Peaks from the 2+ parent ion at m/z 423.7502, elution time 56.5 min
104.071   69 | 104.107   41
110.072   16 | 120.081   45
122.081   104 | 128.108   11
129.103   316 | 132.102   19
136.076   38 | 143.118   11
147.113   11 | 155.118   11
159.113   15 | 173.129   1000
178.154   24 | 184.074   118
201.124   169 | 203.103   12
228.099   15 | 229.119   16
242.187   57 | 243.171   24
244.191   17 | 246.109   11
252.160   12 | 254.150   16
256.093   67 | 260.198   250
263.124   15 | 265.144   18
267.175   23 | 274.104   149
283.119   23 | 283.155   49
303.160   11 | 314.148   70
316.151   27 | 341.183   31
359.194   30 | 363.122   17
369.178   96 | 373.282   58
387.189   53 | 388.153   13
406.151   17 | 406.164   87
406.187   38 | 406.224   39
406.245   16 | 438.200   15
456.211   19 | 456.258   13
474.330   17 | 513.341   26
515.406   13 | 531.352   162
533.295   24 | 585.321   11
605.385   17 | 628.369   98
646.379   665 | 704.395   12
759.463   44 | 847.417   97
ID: SLDGTIKL [very strong, 99%]
Mods: none; Molecular formula: C37H67N9O13; Explained intensity: 63%; Backbone bonds with an ion: 7 of 7; Source protein: WD repeat-containing protein 75 (WDR75, Q8IWA0); Protein positions: 77-84; Taxon: Homo sapiens
Annotated peaks:
- y1, 132.102
- a2, 173.129
- b2, 201.124
- int(LD), 229.119
- y2-H2O, 242.187
- y2-NH3, 243.171
- int(DGT-H2O), 256.093
- y2, 260.198
- int(DGT), 274.104
- b3, 316.151
- y3, 373.282
- int(LDGT), 387.189
- b5-H2O, 456.211
- y4, 474.330
- y5-H2O, 513.341
- y5, 531.352
- y6-H2O, 628.369
- y6, 646.379
- y7, 759.463

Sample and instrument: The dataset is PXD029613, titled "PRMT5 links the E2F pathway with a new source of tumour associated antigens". Source species: Homo sapiens. Undigested sample; no protease applied. The spectra were recorded on Orbitrap Fusion Lumos.